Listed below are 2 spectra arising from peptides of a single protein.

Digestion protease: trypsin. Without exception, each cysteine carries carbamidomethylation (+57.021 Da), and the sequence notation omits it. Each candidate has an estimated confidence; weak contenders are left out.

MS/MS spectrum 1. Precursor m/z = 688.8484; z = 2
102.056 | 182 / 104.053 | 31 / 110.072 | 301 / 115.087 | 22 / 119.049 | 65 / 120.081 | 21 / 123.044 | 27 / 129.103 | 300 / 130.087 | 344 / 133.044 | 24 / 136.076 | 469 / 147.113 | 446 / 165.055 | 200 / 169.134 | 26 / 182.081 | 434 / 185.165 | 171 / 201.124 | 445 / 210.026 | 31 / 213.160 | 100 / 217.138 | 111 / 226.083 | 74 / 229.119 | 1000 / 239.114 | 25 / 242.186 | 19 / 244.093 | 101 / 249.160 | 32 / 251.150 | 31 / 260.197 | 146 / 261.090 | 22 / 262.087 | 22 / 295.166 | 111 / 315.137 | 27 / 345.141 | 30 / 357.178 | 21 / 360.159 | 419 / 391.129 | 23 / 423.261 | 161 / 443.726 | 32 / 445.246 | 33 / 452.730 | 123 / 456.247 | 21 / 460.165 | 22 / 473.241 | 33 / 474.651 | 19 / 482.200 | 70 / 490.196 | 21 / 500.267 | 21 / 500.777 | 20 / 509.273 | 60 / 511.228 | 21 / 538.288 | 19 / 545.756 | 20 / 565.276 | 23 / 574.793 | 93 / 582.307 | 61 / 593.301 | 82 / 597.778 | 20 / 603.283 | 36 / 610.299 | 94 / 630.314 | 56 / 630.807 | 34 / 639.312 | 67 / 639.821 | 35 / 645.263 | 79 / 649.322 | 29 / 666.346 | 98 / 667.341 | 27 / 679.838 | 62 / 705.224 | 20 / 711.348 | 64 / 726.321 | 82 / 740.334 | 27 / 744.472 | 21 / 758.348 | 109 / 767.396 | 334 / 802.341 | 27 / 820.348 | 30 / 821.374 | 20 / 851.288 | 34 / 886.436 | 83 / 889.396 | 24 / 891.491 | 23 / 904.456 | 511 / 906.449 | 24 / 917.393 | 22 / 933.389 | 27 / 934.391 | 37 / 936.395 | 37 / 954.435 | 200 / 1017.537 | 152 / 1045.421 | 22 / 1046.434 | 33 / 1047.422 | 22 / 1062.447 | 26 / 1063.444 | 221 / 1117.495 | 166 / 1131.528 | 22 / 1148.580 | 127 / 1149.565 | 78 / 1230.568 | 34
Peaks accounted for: 147.113 (y1 +K), 260.197 (y2 +I), 423.261 (y3 +Y), 538.288 (y4 +D), 666.346 (y5 +Q), 767.396 (y6 +T), 904.456 (y7 +H), 452.730 (y7++), 1017.537 (y8 +I), 509.273 (y8++), 1148.580 (y9 +M), 574.793 (y9++), 639.312 (y10++ +E), 229.119 (b2 +VE), 360.159 (b3 +M), 473.241 (b4 +I), 610.299 (b5 +H), 711.348 (b6 +T), 954.435 (b8 +QD), 1117.495 (b9 +Y), 129.103 (y1-H2O), 130.087 (y1-NH3), 242.186 (y2-H2O), 649.322 (y5-NH3), 886.436 (y7-H2O), 443.726 (y7-H2O++), 500.267 (y8-H2O++), 630.314 (y10-H2O++), 630.807 (y10-NH3++), 201.124 (a2), 445.246 (a4), 582.307 (a5), 679.838 (precursor-H2O++), 239.114 (int HT), 244.093 (int QD), 251.150 (int IH), 261.090 (int EM), 345.141 (int TQD), 482.200 (int HTQD), 102.056 (imm E), 104.053 (imm M), 110.072 (imm H), 136.076 (imm Y)
Hits:
#1 VEMIHTQDYIK (confident, 99%)

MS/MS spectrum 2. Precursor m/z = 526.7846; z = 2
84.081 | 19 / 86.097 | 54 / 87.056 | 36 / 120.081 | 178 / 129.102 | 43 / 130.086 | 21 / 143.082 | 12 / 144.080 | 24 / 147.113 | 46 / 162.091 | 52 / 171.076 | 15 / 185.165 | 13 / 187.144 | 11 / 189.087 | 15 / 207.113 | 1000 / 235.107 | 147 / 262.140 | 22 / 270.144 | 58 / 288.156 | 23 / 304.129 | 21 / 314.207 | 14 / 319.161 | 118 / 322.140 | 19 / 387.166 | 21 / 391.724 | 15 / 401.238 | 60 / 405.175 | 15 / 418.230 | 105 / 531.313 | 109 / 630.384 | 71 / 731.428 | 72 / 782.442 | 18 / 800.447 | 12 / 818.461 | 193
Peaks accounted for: 147.113 (y1 +K), 262.140 (y2 +D), 319.161 (y3 +G), 418.230 (y4 +V), 531.313 (y5 +L), 630.384 (y6 +V), 731.428 (y7 +T), 818.461 (y8 +S), 235.107 (b2 +SF), 322.140 (b3 +S), 129.102 (y1-H2O), 130.086 (y1-NH3), 800.447 (y8-H2O), 304.129 (b3-H2O), 405.175 (b4-H2O), 207.113 (a2), 171.076 (int ST-H2O), 189.087 (int ST), 270.144 (int STV-H2O), 288.156 (int STV), 314.207 (int TVL), 401.238 (int STVL), 84.081 (imm K-NH3), 86.097 (imm L/I), 120.081 (imm F)
Hits:
#1 SFSTVLVGDK (confident, 99%)

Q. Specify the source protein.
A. Phosphate acyltransferase (plsX, O24993, Helicobacter pylori).

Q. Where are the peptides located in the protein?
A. SFSTVLVGDK (29-38), VEMIHTQDYIK (53-63).

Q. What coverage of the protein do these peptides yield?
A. Coverage = 21/337 residues = 6%.